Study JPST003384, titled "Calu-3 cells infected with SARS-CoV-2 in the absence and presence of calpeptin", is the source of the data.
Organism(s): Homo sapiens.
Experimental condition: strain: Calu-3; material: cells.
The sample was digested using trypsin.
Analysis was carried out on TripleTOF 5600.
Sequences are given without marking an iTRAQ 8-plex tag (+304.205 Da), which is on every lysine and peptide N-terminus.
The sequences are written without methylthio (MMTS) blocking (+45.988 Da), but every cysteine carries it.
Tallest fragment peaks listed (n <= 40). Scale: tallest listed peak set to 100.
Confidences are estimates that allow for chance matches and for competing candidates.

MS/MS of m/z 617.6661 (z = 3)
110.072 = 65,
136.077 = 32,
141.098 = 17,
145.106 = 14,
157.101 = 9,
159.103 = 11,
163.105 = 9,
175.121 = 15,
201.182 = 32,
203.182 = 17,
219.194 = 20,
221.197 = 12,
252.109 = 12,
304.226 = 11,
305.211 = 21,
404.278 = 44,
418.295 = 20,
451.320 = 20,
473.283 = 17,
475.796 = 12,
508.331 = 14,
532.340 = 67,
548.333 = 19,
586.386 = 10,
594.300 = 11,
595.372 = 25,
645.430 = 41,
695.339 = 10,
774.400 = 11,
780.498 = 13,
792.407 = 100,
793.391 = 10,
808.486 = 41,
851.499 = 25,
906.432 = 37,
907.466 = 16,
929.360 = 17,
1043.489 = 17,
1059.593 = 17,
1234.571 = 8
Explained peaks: {"y7": 792.407, "b2": 532.340, "imm(H)": 110.072, "b1": 404.278, "b4": 808.486, "b3": 645.430, "y8": 906.432, "imm(Y)": 136.077, "tag ion": 305.211, "b6": 1059.593, "b5²⁺": 473.283, "y9": 1043.489, "y1": 175.121, "a4": 780.498, "internal-HN": 252.109, "y7-H2O": 774.400, "y5": 594.300, "y6": 695.339}
Candidates, best first:
- VQIYHNPTANSFR (confidence 0.99)
PTMs: only the fixed ones
Theoretical neutral mass: 1849.9742 Da
Error: +1.2 ppm
Intensity explained: 62%
Bonds covered: 9 of 12
Protein: Vasodilator-stimulated phosphoprotein (VASP, P50552)
Taxon: Homo sapiens